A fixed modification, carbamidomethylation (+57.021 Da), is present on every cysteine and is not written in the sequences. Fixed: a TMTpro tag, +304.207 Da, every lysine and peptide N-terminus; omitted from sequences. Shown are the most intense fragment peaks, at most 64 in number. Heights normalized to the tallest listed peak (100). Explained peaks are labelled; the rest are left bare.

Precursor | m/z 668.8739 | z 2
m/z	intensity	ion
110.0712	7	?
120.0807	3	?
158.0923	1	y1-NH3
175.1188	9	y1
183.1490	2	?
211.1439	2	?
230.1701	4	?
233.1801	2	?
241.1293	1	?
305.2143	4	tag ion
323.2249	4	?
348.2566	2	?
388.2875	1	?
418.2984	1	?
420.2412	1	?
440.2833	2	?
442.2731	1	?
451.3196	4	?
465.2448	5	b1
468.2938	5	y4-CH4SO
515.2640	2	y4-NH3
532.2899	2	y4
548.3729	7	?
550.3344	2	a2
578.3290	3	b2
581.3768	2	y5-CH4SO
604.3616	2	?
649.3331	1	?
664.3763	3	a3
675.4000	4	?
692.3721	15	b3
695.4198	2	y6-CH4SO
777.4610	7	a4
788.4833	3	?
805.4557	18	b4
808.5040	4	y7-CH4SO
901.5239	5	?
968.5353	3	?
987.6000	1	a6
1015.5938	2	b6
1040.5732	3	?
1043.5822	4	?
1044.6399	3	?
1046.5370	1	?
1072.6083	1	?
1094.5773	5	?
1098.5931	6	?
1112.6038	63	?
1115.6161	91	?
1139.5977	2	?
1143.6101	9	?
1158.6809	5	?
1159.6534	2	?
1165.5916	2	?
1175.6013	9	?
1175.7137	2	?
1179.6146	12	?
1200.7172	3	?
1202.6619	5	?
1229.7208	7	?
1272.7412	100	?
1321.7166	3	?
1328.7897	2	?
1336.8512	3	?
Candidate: CINIPLM[+15.9949]R (prob. 0.85); alternatively something unlisted (prob. 0.15)
Chemical formula: C51[13C]7H102N14[15N]2O15S2
Calculated monoisotopic mass: 1335.7328 Da
Intensity explained: 18%
Bond coverage: 6 of 7
Cleavage: one end was not made by the enzyme

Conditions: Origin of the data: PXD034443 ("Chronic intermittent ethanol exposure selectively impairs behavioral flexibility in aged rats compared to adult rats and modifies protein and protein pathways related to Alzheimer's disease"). Species sampled: Rattus norvegicus. Recorded for this sample: material: hippocampus; time: aged (70 weeks old at start); tmt mix: ethanol gavage and water gavage rats; fraction: 10. Digestion protease: trypsin. The instrument in this experiment was Q Exactive HF.